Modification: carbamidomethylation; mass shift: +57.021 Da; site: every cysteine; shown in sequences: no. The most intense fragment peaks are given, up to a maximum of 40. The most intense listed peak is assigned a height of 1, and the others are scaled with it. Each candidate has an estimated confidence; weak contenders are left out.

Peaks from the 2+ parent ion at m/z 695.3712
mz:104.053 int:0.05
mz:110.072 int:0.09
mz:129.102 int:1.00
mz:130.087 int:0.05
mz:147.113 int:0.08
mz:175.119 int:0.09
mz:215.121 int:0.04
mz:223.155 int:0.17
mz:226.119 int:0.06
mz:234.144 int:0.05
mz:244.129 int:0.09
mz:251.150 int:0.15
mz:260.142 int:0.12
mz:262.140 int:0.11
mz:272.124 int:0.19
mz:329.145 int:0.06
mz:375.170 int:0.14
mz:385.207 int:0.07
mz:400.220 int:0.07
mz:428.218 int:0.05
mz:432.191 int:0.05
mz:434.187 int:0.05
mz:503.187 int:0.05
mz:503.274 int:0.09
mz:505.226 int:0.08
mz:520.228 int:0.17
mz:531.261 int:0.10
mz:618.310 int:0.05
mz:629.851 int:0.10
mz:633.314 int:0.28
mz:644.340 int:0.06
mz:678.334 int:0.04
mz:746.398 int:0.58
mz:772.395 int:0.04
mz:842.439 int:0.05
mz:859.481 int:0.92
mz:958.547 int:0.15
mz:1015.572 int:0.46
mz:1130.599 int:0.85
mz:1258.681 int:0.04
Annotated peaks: Imm-M 104.05, y1 175.12, internal-KD 244.13, b2 260.14, internal-DGV 272.12, b3 375.17, internal-DGVI 385.21, internal-KDGV 400.22, b4 432.19, y4 520.23, b5 531.26, y11++ 629.85, y5 633.31, b6 644.34, y6 746.40, y7 859.48, y8 958.55, y9 1015.57, y10 1130.60
Ranked matches:
  MKDGVILINCAR - 99%
PTMs: only the fixed ones
Monoisotopic mass: 1388.7268 Da
Cleavages seen: 9 of 11
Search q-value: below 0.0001
Organism: Helicobacter cinaedi
Measured neutral mass: 1388.728 Da
Order not shown by the fragments: N9-A11

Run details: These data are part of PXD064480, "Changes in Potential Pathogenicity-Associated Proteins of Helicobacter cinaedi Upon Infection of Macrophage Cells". Taxonomy: Helicobacter cinaedi CCUG 18818 = ATCC BAA-847. Sample conditions: strain: ATCC BAA-847. The protease here was trypsin. For these measurements the instrument was Q Exactive HF.